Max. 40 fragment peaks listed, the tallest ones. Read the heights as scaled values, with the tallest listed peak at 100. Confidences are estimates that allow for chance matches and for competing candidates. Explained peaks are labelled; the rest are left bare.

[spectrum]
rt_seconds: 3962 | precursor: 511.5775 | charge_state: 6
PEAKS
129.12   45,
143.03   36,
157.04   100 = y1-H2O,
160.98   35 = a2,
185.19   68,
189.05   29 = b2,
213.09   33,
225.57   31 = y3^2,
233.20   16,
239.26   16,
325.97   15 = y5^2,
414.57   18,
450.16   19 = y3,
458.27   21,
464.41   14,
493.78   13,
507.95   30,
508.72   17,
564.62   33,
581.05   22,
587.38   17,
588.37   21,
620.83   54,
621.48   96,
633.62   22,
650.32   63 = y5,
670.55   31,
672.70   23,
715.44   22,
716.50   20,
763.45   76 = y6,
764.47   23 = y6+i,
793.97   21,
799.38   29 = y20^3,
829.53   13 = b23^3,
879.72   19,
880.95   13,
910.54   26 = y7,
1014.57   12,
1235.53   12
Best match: STAGDTHLGGEDFDNRMVNHFIAEFKR (prob. 90%)
PTMs: none; Molecular formula: C132H198N40O43S; Precursor error: -1.4 ppm; Explained intensity: 37%; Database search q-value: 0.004; Source protein: Heat shock cognate 71 kDa protein (Hspa8, P63017); Residues: 221-247; Precursor neutral mass: 3063.421 Da

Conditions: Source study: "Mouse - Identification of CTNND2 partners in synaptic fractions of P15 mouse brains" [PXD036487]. Taxonomy: Mus musculus. The sample: strain: Swiss; material: brain synaptic membrane fraction; time: postnatal day 15. Peptides were generated by digestion with trypsin. Instrument used: Orbitrap Fusion. Fragmentation used: HCD. Fragment m/z values are accurate only to about 0.5.